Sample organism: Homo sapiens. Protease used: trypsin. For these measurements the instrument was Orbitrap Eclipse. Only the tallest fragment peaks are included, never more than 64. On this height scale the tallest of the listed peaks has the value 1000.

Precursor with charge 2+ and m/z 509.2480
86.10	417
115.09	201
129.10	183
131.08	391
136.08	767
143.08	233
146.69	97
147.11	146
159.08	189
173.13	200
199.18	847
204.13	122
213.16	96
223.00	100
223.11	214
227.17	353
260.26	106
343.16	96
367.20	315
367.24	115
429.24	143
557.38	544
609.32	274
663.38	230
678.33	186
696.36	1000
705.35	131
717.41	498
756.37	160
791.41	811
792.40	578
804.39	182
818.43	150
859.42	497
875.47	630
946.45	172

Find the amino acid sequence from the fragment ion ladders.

The precursor's neutral mass is 1016.481 Da, given m/z 509.2480 and charge 2+.

Take water plus a proton (19.018) as the start and read the y series from the C-terminus:
y1 147.11: +128.09 = K
y2 204.13: +57.02 = G
y3 367.20: +163.07 = Y
y5 609.32: +242.12 = a mass that would fit E + L/I, or K + N, or N + Q
y6 696.36: +87.04 = S
y7 859.42: +163.06 = Y
y8 946.45: +87.03 = S
MH+ exceeds the last y ion by 71.04, corresponding to A

These steps get as far as ASYS[242.12 Da]YGK, leaving the gaps open.

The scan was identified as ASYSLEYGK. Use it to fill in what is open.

Gap 242.12 -> LE (242.127)
Total: 1016.481 Da calculated, 1016.481 Da from the precursor.

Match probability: 99%
Annotated peaks:
y1: 147.11
y2: 204.13
y3: 367.20
y5: 609.32
y6: 696.36
y7: 859.42
y8: 946.45
b2: 159.08
y1-H2O: 129.10
a2: 131.08
L/I immonium: 86.10
Y immonium: 136.08